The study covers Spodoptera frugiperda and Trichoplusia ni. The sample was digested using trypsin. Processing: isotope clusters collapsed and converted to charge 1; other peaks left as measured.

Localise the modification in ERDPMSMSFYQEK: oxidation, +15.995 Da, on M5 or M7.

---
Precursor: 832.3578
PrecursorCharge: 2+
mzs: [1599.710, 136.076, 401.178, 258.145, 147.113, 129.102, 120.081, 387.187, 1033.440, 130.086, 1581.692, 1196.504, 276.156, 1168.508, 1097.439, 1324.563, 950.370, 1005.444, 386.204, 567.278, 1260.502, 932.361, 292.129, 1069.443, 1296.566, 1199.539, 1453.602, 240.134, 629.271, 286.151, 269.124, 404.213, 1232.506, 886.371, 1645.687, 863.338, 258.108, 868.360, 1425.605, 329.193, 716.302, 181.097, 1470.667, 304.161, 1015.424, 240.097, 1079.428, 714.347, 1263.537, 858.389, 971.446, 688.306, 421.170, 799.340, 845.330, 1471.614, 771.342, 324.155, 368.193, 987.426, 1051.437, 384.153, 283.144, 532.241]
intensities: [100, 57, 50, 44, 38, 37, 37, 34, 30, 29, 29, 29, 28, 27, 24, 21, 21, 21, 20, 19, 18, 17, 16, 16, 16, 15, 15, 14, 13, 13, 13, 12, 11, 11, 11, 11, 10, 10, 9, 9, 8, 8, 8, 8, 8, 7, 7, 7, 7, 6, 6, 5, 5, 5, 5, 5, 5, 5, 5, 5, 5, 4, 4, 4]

Putting the modification on M7 matches b5 at 629.271 and b6 at 716.302; putting it on M5 does not. The answer is M7, corresponding to ERDPMSM[+15.9949]SFYQEK.

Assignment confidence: high
Fragment ions: immonium F = 120.081 | y1-H2O = 129.102 | y1-NH3 = 130.086 | immonium Y = 136.076 | y1 = 147.113 | int(QE-H2O) = 240.097 | int(QE) = 258.108 | y2-H2O = 258.145 | b2-NH3 = 269.124 | y2 = 276.156 | b2 = 286.151 | int(YQ) = 292.129 | b3-NH3 = 384.153 | y3-H2O = 386.204 | y3-NH3 = 387.187 | b3 = 401.178 | y3 = 404.213 | int(YQE) = 421.170 | y4 = 567.278 | b5 = 629.271 | a6 = 688.306 | y5 = 714.347 | b6 = 716.302 | b7-CH4SO = 799.340 | b7-H2O = 845.330 | b7 = 863.338 | b8-CH4SO = 886.371 | b8-H2O = 932.361 | b8 = 950.370 | y8-CH4SO = 971.446 | b9-CH4SO = 1033.440 | a9 = 1069.443 | b9-H2O = 1079.428 | b9 = 1097.439 | b10-CH4SO = 1196.504 | y10-CH4SO = 1199.539 | a10 = 1232.506 | b10 = 1260.502 | y10 = 1263.537 | b11-CH4SO = 1324.563 | b12-CH4SO = 1453.602 | y12-CH4SO = 1470.667